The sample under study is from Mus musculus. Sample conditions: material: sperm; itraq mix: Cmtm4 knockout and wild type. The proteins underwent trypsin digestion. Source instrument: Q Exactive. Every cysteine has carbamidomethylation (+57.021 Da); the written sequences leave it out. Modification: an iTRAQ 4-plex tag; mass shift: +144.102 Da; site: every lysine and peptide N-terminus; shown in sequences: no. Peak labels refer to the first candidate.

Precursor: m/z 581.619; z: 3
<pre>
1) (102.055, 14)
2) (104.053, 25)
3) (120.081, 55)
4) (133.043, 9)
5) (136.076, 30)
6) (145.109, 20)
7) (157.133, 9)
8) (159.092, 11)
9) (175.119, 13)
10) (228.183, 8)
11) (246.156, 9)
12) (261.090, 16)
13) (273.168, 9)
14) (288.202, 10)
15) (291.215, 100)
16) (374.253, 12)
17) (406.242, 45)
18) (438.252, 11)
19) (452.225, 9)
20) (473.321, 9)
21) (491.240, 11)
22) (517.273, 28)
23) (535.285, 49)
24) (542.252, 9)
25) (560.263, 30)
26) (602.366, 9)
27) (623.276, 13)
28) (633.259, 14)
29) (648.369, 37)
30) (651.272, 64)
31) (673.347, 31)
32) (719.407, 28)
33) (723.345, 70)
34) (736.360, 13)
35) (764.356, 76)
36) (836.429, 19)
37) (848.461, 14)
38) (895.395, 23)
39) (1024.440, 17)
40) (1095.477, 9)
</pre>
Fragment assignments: 291.215 y1+ +K, 406.242 y2+ +D, 535.285 y3+ +E, 648.369 y4+ +L, 719.407 y5+ +A, 273.168 b1+ +Q, 491.240 b3+ +MS, 651.272 b4+ +C, 764.356 b5+ +L, 895.395 b6+ +M, 1024.440 b7+ +E, 1095.477 b8+ +A, 517.273 y3-H2O+, 633.259 b4-H2O+, 623.276 a4+, 736.360 a5+, 261.090 internal ME, 102.055 imm. E, 104.053 imm. M, 133.043 imm. C(cam), 145.109 cleaved tag
Best candidate: QMSCLMEALEDK (99%)
Modifications: only the fixed ones
Chemical formula: C66[13C]6H123N17[15N]2O24S3
Monoisotopic mass: 1741.8292 Da
Explained intensity: 63%
Backbone bonds with an ion: 10 of 11
Source protein: Golgi apparatus protein 1 (Glg1, Q61543)
Location: 1085-1096
Neutral mass: 1741.835 Da